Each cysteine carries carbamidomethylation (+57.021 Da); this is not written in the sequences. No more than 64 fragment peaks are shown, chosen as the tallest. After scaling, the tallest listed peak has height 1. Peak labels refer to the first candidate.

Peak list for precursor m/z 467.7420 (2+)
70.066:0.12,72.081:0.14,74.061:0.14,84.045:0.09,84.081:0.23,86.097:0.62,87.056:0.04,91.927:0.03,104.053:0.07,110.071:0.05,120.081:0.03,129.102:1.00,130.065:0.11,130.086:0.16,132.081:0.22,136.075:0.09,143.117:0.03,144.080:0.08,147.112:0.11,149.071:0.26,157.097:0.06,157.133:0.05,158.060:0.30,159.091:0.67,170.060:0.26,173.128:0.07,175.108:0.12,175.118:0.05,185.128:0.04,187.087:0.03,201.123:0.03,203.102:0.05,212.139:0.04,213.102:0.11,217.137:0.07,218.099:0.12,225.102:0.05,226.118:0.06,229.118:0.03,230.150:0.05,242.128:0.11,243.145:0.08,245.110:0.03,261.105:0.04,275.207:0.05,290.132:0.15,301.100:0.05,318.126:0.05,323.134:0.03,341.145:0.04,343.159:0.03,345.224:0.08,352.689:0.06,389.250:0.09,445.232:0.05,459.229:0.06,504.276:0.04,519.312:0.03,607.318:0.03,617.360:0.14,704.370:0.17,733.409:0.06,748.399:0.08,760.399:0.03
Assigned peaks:
147.112,y(1) +K
275.207,y(2) +K
389.250,y(3) +N
504.276,y(4) +D
617.360,y(5) +I
748.399,y(6) +M
318.126,b(2) +WM
129.102,y(1)-H2O
130.086,y(1)-NH3
290.132,a(2)
459.229,parent-NH3++
343.159,int(IDN)
84.081,imm. K-NH3
86.097,imm. L/I
87.056,imm. N
104.053,imm. M
159.091,imm. W
Assignment: WMIDNKK
Estimated probability: 99%
Modified residues: none
Calculated mass: 933.4742 Da
Explained intensity: 48%
Organism: Tepidimicrobium xylanilyticum
Stretches of unproven order: none

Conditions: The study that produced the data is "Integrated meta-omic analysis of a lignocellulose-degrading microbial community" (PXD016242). Sample details: organism: SEM1b microbial consortium (Ruminiclostridium thermocellum, Coprothermobacter proteolyticus, Methanothermobacter thermautotrophicus and others); material: cells from culture; medium: spruce cellulose medium; time: 18 h. Peptides were produced with trypsin as the protease. Instrument: Q Exactive; fragmentation: HCD.